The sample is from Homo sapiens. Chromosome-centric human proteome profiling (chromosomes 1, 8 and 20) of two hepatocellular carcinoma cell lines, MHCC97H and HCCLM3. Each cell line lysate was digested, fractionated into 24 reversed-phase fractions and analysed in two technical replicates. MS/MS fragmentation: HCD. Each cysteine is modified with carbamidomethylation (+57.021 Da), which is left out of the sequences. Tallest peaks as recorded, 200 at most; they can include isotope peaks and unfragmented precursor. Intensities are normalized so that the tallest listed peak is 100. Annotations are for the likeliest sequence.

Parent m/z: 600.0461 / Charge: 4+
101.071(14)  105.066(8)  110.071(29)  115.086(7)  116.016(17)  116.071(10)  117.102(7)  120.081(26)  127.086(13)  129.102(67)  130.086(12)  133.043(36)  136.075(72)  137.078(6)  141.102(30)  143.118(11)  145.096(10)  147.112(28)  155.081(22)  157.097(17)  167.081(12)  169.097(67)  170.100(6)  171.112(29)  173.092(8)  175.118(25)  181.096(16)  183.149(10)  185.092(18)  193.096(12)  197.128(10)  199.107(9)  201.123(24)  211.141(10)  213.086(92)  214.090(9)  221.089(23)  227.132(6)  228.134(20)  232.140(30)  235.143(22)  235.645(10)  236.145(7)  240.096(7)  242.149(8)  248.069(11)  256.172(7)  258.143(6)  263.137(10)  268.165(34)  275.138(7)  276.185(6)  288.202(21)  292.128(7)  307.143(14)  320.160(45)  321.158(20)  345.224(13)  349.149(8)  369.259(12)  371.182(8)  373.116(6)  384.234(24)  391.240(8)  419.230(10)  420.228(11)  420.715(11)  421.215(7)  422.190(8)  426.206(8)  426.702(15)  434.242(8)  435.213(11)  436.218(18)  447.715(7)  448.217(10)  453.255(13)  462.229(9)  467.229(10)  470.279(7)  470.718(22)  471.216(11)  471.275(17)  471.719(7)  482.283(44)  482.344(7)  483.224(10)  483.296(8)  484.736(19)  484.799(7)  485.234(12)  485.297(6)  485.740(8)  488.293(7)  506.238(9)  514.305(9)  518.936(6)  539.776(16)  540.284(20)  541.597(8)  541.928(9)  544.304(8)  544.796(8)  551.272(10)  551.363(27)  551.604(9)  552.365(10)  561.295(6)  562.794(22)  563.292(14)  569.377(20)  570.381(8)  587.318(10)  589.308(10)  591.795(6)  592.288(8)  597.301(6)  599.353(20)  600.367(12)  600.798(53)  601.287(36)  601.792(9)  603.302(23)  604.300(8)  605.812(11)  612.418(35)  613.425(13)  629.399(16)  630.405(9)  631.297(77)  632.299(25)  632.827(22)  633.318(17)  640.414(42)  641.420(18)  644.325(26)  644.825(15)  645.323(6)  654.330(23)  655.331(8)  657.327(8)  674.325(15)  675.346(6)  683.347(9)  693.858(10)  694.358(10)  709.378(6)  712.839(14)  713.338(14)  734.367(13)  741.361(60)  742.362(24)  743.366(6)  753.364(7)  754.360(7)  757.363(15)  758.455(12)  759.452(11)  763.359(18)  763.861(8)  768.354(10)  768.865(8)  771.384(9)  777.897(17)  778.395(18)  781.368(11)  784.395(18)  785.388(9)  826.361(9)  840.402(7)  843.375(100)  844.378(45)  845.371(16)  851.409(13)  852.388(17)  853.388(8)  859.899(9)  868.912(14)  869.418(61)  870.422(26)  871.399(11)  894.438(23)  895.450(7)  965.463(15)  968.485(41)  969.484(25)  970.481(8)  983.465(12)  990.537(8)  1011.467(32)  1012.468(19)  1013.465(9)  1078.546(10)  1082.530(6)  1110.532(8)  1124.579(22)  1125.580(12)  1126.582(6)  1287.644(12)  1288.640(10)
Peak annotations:
imm Q 101.07
imm H 110.07
b2-NH3^2+ 120.08
imm C(cam) 133.04
imm Y 136.08
imm Y 13C 137.08
y1 175.12
b4-H2O^2+ 227.13
y2 232.14
int. PAV 268.17
b5-H2O^2+ 307.14
int. VYG 320.16
y3 345.22
y7^2+ 371.18
int. CPD 373.12
b3 384.23
int. VYGV 419.23
b7^2+ 422.19
y8-H2O^2+ 426.21
y8-NH3^2+ 426.70
y8^2+ 435.21
b4-H2O 453.26
b8^2+ 470.72
b8^2+ 13C 471.22
b8^2+ 13C2 471.72
y4 482.28
b9^2+ 506.24
y15^3+ 518.94
y11^2+ 562.79
y11^2+ 13C 563.29
int. PAVYGV 587.32
a5 603.30
a5 13C 604.30
b5 631.30
b5 13C 632.30
y12^2+ 644.33
y12^2+ 13C 644.83
y12^2+ 13C2 645.32
y6 654.33
y6 13C 655.33
y13^2+ 693.86
y13^2+ 13C 694.36
y7 741.36
y7 13C 742.36
y7 13C2 743.37
y15^2+ 777.90
y15^2+ 13C 778.40
b7 843.38
b7 13C 844.38
y8-H2O 851.41
y8-NH3 852.39
y8-NH3 13C 853.39
y8 869.42
y8 13C 870.42
y9 968.49
y9 13C 969.48
y9 13C2 970.48
a9 983.47
b9 1011.47
b9 13C 1012.47
b9 13C2 1013.47
b10 1110.53
y11 1124.58
y11 13C 1125.58
y11 13C2 1126.58
y12 1287.64
y12 13C 1288.64
Candidate sequences:
1. RVQSCPDPAVYGVVQSGDHIGR (99%)
Mods: only the fixed ones
Monoisotopic mass: 2396.1655 Da
Error: -4.3 ppm
Bond coverage: 15 of 21
Protein match: (E3-independent) E2 ubiquitin-conjugating enzyme (UBE2O, Q9C0C9)
Location: 594-615
Species: Homo sapiens
Precursor neutral mass: 2396.155 Da
Residues the ladder does not order: R1-Q3, S4-C5, P6-D7, G12-V13, G17-D18